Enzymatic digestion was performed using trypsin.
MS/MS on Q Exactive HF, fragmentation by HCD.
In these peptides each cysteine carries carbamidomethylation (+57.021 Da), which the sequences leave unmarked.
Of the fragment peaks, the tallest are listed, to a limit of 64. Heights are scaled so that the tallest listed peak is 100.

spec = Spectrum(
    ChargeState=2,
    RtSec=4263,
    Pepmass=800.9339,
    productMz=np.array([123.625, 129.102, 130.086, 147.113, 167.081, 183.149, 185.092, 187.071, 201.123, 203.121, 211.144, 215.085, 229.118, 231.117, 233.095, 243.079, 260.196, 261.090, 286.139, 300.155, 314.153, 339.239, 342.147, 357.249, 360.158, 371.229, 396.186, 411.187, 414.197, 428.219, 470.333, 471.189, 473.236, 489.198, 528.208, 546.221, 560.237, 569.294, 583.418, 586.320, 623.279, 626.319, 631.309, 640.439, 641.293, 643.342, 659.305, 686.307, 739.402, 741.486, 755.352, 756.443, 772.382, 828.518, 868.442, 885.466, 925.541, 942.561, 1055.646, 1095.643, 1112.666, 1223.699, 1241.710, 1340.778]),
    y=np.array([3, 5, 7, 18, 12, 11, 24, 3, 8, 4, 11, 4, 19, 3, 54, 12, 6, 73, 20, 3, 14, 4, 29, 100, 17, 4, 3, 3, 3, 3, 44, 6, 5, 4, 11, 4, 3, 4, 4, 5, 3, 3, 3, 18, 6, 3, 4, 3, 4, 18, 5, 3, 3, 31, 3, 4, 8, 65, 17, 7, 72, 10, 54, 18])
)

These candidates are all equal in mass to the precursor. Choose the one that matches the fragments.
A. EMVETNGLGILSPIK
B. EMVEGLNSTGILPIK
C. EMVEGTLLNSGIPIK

The peptide is EMVEGLNSTGILPIK (B). Per candidate, the matched b and y ions number 9 for A, 18 for B and 12 for C.

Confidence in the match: 0.99
Ion assignments: 129.102 y1-18; 130.086 y1-17; 147.113 y1; 183.149 internal LP-28; 187.071 internal EG; 201.123 internal VE-28; 203.121 internal MV-28; 211.144 internal LP; 229.118 internal VE; 231.117 internal MV; 233.095 a2; 243.079 b2-18; 260.196 y2; 261.090 b2; 286.139 internal VEG; 300.155 internal EGL; 339.239 y3-18; 342.147 b3-18; 357.249 y3; 360.158 b3; 414.197 internal EGLN; 470.333 y4; 471.189 b4-18; 489.198 b4; 528.208 b5-18; 546.221 b5; 583.418 y5; 631.309 a6; 640.439 y6; 641.293 b6-18; 659.305 b6; 741.486 y7; 828.518 y8; 925.541 y9-17; 942.561 y9; 1055.646 y10; 1095.643 y11-17; 1112.666 y11; 1223.699 y12-18; 1241.710 y12; 1340.778 y13